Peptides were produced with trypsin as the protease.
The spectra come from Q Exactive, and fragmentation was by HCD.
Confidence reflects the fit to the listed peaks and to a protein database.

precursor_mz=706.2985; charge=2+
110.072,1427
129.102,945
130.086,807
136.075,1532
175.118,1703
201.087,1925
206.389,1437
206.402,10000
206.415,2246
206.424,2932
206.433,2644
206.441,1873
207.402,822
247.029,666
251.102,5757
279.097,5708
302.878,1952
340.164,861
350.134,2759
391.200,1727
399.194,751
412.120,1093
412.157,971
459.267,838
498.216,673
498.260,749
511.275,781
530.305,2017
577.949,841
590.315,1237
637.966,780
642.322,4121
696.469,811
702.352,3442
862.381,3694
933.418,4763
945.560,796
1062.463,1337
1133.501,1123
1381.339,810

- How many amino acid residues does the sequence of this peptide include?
  14 residues.

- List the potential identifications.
  DYAEAC(+57.02)GDAAAAAR
Chance of being right: 0.99

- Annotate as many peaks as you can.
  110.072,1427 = n/a
129.102,945 = n/a
130.086,807 = n/a
136.075,1532 = imm(Y)
175.118,1703 = y(1)
201.087,1925 = internal AE
206.389,1437 = n/a
206.402,10000 = n/a
206.415,2246 = n/a
206.424,2932 = n/a
206.433,2644 = n/a
206.441,1873 = n/a
207.402,822 = n/a
247.029,666 = n/a
251.102,5757 = a(2)
279.097,5708 = b(2)
302.878,1952 = n/a
340.164,861 = n/a
350.134,2759 = b(3)
391.200,1727 = n/a
399.194,751 = n/a
412.120,1093 = n/a
412.157,971 = n/a
459.267,838 = y(5)
498.216,673 = n/a
498.260,749 = n/a
511.275,781 = n/a
530.305,2017 = y(6)
577.949,841 = n/a
590.315,1237 = n/a
637.966,780 = n/a
642.322,4121 = n/a
696.469,811 = n/a
702.352,3442 = y(8)
862.381,3694 = y(9)
933.418,4763 = y(10)
945.560,796 = n/a
1062.463,1337 = y(11)
1133.501,1123 = y(12)
1381.339,810 = n/a